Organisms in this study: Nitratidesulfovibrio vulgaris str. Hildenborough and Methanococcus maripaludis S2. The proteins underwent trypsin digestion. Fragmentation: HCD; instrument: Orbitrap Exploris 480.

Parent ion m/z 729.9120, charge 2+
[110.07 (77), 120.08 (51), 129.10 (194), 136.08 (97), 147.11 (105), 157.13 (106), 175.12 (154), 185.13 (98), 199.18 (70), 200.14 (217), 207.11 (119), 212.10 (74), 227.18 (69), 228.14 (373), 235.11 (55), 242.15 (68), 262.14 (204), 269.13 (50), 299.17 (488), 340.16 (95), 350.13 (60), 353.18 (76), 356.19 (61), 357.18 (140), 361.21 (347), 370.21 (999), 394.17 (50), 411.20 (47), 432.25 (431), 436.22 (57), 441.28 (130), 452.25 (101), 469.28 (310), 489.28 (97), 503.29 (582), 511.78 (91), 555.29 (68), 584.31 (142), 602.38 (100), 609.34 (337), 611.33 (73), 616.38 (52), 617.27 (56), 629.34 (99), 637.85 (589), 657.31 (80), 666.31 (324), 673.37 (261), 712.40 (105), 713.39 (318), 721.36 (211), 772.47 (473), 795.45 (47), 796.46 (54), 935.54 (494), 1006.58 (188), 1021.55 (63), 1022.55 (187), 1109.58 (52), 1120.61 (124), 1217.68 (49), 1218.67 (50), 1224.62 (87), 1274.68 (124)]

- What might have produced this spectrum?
  1) IAGPNAYGLLKGER	very strong

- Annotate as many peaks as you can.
  175.12	y1
489.28	y4
772.47	y7
935.54	y8
1006.58	y9
1120.61	y10
1217.68	y11
609.34	y11²⁺
1274.68	y12
637.85	y12²⁺
673.37	y13²⁺
185.13	b2
242.15	b3
629.34	y12-NH3²⁺
436.22	b5-NH3
157.13	a2
269.13	internal-GPN
340.16	internal-AGPN
136.08	immonium Y